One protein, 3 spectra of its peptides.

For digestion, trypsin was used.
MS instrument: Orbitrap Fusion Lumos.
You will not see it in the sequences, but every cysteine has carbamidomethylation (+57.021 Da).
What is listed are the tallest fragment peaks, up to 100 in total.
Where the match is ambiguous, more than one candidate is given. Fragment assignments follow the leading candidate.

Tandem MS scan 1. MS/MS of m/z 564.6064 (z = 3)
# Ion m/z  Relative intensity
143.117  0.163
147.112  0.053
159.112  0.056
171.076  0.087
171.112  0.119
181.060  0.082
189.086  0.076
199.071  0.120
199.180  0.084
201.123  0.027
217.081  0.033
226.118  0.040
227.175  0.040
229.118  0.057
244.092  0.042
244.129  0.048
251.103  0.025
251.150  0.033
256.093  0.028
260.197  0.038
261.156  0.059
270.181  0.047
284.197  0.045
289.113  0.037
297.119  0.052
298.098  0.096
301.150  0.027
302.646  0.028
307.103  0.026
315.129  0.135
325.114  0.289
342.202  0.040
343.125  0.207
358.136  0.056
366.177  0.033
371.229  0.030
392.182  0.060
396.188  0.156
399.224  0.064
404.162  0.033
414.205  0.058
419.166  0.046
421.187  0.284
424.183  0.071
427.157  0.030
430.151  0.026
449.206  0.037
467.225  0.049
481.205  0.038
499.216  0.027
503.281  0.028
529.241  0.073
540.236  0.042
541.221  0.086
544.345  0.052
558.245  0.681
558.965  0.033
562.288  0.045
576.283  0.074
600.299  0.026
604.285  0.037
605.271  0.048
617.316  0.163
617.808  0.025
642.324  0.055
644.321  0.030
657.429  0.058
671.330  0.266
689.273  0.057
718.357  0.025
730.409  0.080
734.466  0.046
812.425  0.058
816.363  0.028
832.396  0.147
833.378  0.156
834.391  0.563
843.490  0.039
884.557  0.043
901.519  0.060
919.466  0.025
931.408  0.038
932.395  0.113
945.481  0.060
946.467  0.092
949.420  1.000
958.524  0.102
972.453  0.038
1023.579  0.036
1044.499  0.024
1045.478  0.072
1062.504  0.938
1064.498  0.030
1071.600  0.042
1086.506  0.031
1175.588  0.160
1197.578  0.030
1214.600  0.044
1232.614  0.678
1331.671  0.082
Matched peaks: y1 +K (147.112); y2 +N (261.156); y3 +C (421.187); y4 +H (558.245); y5 +I (671.330); y6 +Y (834.391); y7 +D (949.420); y8 +L (1062.504); y9 +L (1175.588); y10 +G (1232.614); y11 +V (1331.671); b2 +ES (217.081); y2-NH3 (244.129); y3-NH3 (404.162); y4-H2O (540.236); y4-NH3 (541.221); y7-H2O (931.408); y7-NH3 (932.395); y8-H2O (1044.499); y8-NH3 (1045.478); y10-H2O (1214.600); b2-H2O (199.071); b3-H2O (256.093); b4-H2O (343.125); b6-H2O (499.216); a2 (189.086); int. GL-CO (143.117); int. GL (171.112); int. LL-CO (199.180); int. LD-CO (201.123); int. LL (227.175); int. LD (229.118); int. IH (251.150); int. VGL (270.181); int. GLL (284.197); int. HC (298.098); int. GSVG (301.150); int. LLD (342.202); int. LDY (392.182); int. GLLD (399.224); int. DYIH (529.241)
Proposed sequence: ESGSVGLLDYIHCNK
Match probability: 99%
Another precursor seems to contribute: QEQVHIDLLNDQLK (3+), giving y2 (260.197); y4 (503.281); y6 (730.409); y7 (843.490); y8 (958.524); y9 (1071.600)

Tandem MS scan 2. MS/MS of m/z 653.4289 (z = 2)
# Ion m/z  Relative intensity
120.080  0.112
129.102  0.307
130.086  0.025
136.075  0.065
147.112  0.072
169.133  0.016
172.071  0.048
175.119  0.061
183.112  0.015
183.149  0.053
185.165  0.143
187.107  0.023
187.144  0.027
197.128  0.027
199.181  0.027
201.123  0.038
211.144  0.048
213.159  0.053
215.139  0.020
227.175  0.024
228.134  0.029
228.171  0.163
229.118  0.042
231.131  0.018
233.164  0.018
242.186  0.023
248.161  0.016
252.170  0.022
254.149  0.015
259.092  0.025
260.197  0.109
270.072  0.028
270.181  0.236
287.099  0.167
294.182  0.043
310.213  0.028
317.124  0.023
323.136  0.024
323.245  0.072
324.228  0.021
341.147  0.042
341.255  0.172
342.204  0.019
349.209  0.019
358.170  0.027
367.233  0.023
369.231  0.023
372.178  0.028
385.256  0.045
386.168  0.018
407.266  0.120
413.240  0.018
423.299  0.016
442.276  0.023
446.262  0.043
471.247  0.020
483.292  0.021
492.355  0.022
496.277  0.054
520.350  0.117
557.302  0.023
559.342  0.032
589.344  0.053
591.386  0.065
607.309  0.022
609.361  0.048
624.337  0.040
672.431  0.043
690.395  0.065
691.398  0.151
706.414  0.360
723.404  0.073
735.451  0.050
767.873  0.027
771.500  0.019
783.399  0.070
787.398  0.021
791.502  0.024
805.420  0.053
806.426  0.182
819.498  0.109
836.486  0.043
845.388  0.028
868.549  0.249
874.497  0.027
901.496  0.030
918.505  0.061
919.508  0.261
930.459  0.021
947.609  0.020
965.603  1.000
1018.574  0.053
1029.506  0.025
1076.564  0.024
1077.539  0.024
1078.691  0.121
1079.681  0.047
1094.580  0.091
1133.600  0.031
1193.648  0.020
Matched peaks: y1 +K (147.112); y2 +I (260.197); y4 +AD (446.262); y5 +I (559.342); y6 +L (672.431); y7 +V (771.500); y8 +P (868.549); y9 +P (965.603); y10 +L (1078.691); b2 +VK (228.171); b3 +L (341.255); y1-H2O (129.102); y1-NH3 (130.086); y2-H2O (242.186); b2-NH3 (211.144); b3-H2O (323.245); b3-NH3 (324.228); int. PPV (294.182); int. PVL (310.213); int. LPPV (407.266); int. LIAD (413.240); int. PVLI (423.299); int. PPVLI (520.350); int. PPVLIA (591.386); int. PVLIAD (609.361)
Proposed sequence: VKLPPVLIADIK
Match probability: 99%
Another precursor seems to contribute: LVEELVQFTTK (2+), giving b2 (213.159); y2 (248.161); b3 (342.204); y3 (349.209); b4 (471.247); y4 (496.277); y5 (624.337); y6 (723.404); y7 (836.486); y9 (1094.580); y10 (1193.648)

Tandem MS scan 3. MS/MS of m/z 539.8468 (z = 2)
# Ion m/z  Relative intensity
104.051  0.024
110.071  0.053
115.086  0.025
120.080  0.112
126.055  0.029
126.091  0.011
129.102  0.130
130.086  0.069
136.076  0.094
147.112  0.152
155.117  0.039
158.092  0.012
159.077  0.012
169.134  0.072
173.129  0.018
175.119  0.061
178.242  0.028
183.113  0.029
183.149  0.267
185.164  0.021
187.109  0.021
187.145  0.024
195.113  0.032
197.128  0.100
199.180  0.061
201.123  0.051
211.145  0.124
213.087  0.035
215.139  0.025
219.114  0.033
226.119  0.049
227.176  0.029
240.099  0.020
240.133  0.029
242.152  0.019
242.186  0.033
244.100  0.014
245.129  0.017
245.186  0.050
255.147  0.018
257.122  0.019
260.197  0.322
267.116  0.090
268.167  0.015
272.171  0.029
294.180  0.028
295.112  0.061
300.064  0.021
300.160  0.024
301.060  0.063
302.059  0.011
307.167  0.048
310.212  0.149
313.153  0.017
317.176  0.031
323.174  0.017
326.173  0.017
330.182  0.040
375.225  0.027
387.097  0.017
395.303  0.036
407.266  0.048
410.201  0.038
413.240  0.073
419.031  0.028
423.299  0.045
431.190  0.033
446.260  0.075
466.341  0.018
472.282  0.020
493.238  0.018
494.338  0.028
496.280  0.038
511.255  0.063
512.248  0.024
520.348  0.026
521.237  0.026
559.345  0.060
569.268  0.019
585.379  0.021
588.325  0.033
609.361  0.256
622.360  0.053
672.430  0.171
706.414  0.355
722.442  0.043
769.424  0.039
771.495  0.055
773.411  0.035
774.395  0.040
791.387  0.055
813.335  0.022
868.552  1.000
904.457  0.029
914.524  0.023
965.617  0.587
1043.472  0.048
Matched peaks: y1 +K (147.112); y2 +I (260.197); y3 +D (375.225); y4 +A (446.260); y5 +I (559.345); y6 +L (672.430); y7 +V (771.495); y8 +P (868.552); b2 +LP (211.145); b4 +PV (407.266); b5 +L (520.348); y1-H2O (129.102); y1-NH3 (130.086); y2-H2O (242.186); a2 (183.149); int. PV-CO (169.134); int. PP (195.113); int. PV (197.128); int. LI-CO (199.180); int. LI (227.176); int. PPV (294.180); int. PVL (310.212); int. LIAD (413.240); int. PVLI (423.299); int. PVLIA (494.338); int. PVLIAD (609.361)
Proposed sequence: LPPVLIADIK
Match probability: 99%

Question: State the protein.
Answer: Peptidase M20 dimerisation domain-containing protein (g.20345, A0A1B6FBB2, Cuerna arida).

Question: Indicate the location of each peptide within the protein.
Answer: VKLPPVLIADIK (15-26), LPPVLIADIK (17-26), ESGSVGLLDYIHCNK (109-123).

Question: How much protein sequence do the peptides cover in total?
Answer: covered=27; length=417 residues; coverage=6%